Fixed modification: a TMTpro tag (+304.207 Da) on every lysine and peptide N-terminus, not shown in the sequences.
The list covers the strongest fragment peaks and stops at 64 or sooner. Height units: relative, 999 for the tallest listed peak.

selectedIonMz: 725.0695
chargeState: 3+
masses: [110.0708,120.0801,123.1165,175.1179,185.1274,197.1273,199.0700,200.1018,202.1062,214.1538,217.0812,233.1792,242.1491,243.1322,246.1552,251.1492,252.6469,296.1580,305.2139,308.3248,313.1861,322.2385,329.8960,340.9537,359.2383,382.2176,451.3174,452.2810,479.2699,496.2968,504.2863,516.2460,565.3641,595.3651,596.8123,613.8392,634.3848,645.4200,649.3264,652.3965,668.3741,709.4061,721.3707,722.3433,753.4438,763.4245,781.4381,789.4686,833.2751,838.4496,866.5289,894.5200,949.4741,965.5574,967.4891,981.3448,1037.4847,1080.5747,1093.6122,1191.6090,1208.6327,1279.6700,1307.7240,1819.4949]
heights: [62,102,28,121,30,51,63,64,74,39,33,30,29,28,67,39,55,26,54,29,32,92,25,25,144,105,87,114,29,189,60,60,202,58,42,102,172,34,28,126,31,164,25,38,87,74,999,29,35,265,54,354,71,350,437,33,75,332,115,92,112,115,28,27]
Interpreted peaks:
175.12	y1
246.16	y2
359.24	y3
496.30	y4
595.37	y5
709.41	y6
838.45	y7
967.49	y8
1080.57	y9
1208.63	y10
1279.67	y11
452.28	b1
565.36	b2
652.40	b3
781.44	b4
894.52	b5
965.56	b6
1093.61	b7
479.27	y4-NH3
949.47	y8-H2O
1191.61	y10-NH3
634.38	b3-H2O
763.42	b4-H2O
753.44	a4
866.53	a5
185.13	int LA
199.07	int SE-H2O
200.10	int AQ
214.15	int QL-CO
217.08	int SE
242.15	int QL
243.13	int EL
251.15	int HL
313.19	int LAQ
110.07	imm(H)
120.08	imm(F)
305.21	cleaved tag
Proposed sequence: FLSELAQLEENVHLAR
Confidence in the match: confident, 99%
Mods: only the fixed ones
Precursor error: +0.1 ppm
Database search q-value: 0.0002
Observed mass: 2172.187 Da
Residues the ladder does not order: none

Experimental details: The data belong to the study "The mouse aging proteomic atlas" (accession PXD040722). The sample was obtained from Mus musculus. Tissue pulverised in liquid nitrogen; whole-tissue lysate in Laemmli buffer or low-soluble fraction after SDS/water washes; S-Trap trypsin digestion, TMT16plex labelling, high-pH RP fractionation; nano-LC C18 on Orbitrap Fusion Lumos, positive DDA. Conditions of this sample: strain: C57BL/6J; genotype: wild type; mixed in run: ages 6, 15, 24 and 30 months. Proteins were subjected to digestion with trypsin. Recorded on Orbitrap Fusion Lumos.